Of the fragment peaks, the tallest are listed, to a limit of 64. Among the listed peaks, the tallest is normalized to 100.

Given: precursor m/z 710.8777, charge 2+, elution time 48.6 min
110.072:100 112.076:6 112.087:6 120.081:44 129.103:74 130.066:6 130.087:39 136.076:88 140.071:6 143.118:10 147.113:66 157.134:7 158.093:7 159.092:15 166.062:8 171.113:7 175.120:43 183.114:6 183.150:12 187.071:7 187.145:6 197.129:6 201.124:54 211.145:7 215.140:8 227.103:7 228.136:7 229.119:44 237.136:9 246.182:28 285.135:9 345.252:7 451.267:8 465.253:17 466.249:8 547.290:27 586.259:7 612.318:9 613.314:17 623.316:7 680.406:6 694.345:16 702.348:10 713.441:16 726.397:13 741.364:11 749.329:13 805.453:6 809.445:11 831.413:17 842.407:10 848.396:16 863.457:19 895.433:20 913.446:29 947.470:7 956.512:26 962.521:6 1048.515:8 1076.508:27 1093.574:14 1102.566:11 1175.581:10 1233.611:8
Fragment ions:
147.11,y1
246.18,y2
345.25,y3
680.41,y6
809.45,y7
956.51,y8
1093.57,y9
547.29,y9^2
229.12,b2
465.25,b4
612.32,b5
741.36,b6
842.41,b7
913.45,b8
1076.51,b9
1175.58,b10
129.10,y1-18
130.09,y1-17
895.43,b8-18
201.12,a2
1048.52,a9
237.14,int VH
285.14,int HF
110.07,immonium H
120.08,immonium F
136.08,immonium Y
Call: DLVHFETAYVVK
Probability correct: 0.99
PTMs: none
Formula: C67H101N15O19
Theoretical neutral mass: 1419.7398 Da
Order not shown by the fragments: D1-L2

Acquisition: Cleaved with trypsin. Fragmentation mode: HCD.